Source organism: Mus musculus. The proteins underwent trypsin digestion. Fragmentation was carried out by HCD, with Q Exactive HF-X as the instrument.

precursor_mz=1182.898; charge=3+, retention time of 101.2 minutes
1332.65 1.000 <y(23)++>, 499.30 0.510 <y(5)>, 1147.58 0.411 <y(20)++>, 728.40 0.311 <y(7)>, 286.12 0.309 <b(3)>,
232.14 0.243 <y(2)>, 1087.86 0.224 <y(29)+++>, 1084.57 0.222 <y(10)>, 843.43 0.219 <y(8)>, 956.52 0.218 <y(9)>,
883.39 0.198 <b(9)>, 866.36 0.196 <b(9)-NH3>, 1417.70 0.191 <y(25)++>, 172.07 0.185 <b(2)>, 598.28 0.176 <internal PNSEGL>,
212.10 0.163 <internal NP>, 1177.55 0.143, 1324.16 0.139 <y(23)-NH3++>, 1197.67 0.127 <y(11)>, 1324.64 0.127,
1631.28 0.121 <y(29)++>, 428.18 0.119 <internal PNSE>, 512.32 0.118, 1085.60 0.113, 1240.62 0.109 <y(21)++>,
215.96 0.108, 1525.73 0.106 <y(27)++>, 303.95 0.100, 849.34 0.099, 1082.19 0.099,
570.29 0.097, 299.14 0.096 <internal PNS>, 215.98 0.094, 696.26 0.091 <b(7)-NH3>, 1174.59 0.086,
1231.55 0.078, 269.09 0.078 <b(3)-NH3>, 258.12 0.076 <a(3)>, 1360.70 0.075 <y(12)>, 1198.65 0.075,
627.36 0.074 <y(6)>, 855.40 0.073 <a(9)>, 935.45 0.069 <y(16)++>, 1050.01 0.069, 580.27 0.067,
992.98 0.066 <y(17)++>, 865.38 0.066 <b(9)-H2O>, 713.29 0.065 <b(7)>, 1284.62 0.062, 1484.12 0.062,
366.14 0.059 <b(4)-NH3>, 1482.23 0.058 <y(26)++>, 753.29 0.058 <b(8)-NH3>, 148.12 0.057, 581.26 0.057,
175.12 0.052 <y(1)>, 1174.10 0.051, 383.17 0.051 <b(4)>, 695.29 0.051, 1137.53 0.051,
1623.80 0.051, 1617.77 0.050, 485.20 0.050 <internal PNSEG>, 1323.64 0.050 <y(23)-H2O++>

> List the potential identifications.
NGNPNSEGLPSWPVLDHDEQYLQLDTQPAVGR, 0.99